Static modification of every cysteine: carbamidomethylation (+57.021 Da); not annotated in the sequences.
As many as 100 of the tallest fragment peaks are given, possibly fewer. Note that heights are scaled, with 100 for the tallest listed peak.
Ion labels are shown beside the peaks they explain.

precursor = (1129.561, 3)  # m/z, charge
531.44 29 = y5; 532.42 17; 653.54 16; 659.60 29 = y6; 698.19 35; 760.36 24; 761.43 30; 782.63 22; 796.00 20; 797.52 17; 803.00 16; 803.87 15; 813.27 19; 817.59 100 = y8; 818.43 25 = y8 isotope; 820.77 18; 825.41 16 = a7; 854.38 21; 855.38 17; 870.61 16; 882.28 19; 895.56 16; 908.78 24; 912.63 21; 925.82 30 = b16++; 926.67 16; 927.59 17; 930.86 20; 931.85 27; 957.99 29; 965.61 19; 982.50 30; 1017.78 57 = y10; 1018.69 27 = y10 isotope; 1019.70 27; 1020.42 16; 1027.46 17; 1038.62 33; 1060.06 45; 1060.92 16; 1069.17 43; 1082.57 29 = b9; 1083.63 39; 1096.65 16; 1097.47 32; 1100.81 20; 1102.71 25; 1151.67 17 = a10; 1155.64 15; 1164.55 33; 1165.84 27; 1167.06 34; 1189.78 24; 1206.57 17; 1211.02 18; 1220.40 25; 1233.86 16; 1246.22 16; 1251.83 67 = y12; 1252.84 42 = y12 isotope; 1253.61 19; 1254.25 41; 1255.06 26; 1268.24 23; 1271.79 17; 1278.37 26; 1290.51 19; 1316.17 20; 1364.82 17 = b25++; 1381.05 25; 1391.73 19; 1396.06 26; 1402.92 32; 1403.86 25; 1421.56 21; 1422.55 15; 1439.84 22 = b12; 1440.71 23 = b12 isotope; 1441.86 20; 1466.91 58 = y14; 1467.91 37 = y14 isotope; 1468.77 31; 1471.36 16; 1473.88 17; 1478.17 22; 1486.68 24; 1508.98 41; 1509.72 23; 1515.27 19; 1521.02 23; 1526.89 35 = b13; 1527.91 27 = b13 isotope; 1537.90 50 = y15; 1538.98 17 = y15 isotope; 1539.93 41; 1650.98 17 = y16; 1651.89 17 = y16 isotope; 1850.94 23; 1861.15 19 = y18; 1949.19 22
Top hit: (pyro)-QQCDNSHKTPFISPLLASQSM(ox)SIGTQIGTLK - 99%
Modifications: cyclisation to pyroglutamate on the N-terminus and oxidation on M21 | Elemental formula: C145H236N40O49S2 | Cleavages seen: 11 of 30 | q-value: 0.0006

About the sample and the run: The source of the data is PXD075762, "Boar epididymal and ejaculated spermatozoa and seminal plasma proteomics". This sample is of Sus scrofa domesticus origin. SDS protein extraction, SDS-PAGE (4-20%) cut into 20 bands, in-gel digestion, C18 zip-tip cleanup; nanoLC (PepMap C18 50 cm, 90 min gradient) on LTQ Orbitrap Velos, positive DDA top-20 CID. Experimental condition: strain: Pietrain; material: epididymal spermatozoa; health: mature fertile; fraction: gel band 17; extract: SDS extraction, SDS-PAGE in-gel tryptic digest. Digestion was done with trypsin. Instrument: LTQ Orbitrap Velos; fragmentation: CID. Fragment m/z values are accurate only to about 0.5.